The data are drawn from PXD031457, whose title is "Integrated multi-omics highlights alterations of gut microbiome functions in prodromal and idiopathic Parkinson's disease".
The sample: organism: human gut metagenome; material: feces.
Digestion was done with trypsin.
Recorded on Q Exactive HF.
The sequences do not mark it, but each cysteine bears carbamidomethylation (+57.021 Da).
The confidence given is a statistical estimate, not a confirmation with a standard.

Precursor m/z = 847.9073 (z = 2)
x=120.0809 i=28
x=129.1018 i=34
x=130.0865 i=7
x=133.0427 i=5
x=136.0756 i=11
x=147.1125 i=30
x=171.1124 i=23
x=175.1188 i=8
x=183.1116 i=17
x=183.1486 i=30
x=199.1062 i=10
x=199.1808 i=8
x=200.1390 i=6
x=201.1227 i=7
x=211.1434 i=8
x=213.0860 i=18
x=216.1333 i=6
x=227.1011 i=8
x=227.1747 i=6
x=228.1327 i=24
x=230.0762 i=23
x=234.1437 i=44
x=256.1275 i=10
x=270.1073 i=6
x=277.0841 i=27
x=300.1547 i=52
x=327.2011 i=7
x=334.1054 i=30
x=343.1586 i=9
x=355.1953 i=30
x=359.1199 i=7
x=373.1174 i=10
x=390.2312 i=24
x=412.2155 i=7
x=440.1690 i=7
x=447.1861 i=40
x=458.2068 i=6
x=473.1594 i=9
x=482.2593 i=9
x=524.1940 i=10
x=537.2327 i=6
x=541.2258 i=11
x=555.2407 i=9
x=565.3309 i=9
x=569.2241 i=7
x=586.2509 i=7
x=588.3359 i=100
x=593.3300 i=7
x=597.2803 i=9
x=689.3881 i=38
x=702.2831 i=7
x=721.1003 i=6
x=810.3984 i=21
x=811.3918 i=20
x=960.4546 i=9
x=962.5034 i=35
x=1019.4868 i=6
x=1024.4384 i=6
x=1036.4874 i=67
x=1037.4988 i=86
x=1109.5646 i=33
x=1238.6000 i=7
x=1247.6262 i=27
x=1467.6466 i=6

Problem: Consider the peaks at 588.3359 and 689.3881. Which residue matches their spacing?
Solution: A difference of 101.0522 is observed; it matches threonine (T), residue mass 101.0477.

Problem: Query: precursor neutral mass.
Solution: It comes to 1693.800 Da, via (m/z − 1.00728) × 2.

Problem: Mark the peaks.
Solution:
m/z 147.1125: y(1) +K
m/z 234.1437: y(2) +S
m/z 390.2312: y(4) +GV
m/z 588.3359: y(6) +PT
m/z 689.3881: y(7) +T
m/z 962.5034: y(9) +LC
m/z 1109.5646: y(10) +F
m/z 1238.6000: y(11) +E
m/z 1467.6466: y(13) +DN
m/z 228.1327: b(2) +LN
m/z 343.1586: b(3) +D
m/z 586.2509: b(5) +NE
m/z 129.1018: y(1)-18
m/z 130.0865: y(1)-17
m/z 216.1333: y(2)-18
m/z 440.1690: b(4)-17
m/z 569.2241: b(5)-17
m/z 200.1390: a(2)
m/z 256.1275: PTG internal
m/z 300.1547: TPT internal
m/z 355.1953: PTGV internal
m/z 359.1199: DNE internal
m/z 473.1594: NDNE internal
m/z 120.0809: immonium F
m/z 133.0427: immonium C(cam)

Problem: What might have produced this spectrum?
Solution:
1. LNDNEFLCTPTGVSK 0.99